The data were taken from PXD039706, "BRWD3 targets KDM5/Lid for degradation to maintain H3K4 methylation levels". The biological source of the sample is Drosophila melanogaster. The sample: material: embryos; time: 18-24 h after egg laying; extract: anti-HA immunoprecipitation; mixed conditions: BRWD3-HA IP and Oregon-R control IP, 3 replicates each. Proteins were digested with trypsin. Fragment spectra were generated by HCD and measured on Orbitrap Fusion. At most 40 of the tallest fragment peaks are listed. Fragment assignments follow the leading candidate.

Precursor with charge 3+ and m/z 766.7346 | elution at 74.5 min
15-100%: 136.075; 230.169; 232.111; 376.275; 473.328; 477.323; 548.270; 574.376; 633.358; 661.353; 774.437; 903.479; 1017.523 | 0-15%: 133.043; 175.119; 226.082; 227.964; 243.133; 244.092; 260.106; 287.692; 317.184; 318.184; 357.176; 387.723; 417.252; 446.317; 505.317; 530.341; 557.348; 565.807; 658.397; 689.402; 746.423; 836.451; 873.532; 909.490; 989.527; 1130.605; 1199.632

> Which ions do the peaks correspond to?
m/z 133.043: C(cam) immonium
m/z 136.075: Y immonium
m/z 226.082: internal EN-H2O
m/z 230.169: cleaved tag
m/z 232.111: internal C(+57.02)V-CO
m/z 243.133: internal IE
m/z 244.092: internal EN
m/z 260.106: internal C(+57.02)V
m/z 287.692: y3(2+)
m/z 357.176: internal IEN
m/z 376.275: y1
m/z 477.323: y2
m/z 548.270: b3
m/z 557.348: y3-NH3
m/z 574.376: y3
m/z 633.358: a4
m/z 661.353: b4
m/z 689.402: y4
m/z 746.423: y5
m/z 774.437: b5
m/z 903.479: b6
m/z 909.490: y6
m/z 989.527: a7
m/z 1017.523: b7
m/z 1130.605: b8

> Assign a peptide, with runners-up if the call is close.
{"(+229.16)-TC(+57.02)GIIENIC(+57.02)VYGDPTK(+229.16)": "firm"}

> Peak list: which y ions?
y1, y2, y3, y4, y5 and y6.

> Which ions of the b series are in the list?
b3, b4, b5, b6, b7 and b8.

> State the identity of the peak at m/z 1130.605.
For m/z 1130.605, the assignment is b8: the first 8 residues (TCGIIENI), charge 1+.

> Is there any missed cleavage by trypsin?
The peptide contains none.